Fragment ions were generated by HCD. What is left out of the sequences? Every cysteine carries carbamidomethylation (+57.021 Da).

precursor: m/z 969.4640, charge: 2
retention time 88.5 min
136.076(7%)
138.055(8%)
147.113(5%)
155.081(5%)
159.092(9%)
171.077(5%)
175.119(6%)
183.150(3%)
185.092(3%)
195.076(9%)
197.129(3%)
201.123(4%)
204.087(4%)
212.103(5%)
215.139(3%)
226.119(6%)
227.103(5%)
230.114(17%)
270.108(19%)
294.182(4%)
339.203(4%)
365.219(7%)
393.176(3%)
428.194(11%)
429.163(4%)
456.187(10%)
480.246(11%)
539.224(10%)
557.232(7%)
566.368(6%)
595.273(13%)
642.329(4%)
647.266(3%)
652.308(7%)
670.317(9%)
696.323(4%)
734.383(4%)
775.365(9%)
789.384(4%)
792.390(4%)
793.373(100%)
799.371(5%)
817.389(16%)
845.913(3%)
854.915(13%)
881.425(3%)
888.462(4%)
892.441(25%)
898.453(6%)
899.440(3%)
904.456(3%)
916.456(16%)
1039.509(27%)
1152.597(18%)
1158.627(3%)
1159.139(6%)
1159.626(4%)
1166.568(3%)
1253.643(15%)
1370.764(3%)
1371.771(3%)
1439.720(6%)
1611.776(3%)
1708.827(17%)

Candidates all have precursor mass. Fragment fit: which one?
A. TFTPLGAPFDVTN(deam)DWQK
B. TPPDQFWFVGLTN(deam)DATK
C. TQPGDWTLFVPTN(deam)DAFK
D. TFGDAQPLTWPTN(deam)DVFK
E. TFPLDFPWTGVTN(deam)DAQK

TQPGDWTLFVPTN(deam)DAFK, option C. A count of matched b and y ions gives 1 for A, 1 for B, 16 for C, 2 for D and 1 for E.

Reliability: 0.99
Matched peaks:
147.113  y1
294.182  y2
365.219  y3
480.246  y4
595.273  y5
696.323  y6
793.373  y7
892.441  y8
1039.509  y9
1152.597  y10
1253.643  y11
1439.720  y12
1611.776  y14
1708.827  y15
854.915  y15 2+
230.114  b2
775.365  y7-H2O
845.913  y15-H2O 2+
212.103  b2-H2O
881.425  b8-H2O
155.081  internal PG
197.129  internal VP
215.139  internal TL
226.119  internal QP
270.108  internal PGD
429.163  internal PTN(deam)D
456.187  internal PGDW
557.232  internal PGDWT
647.266  internal PTN(deam)DAF
670.317  internal PGDWTL
159.092  Imm-W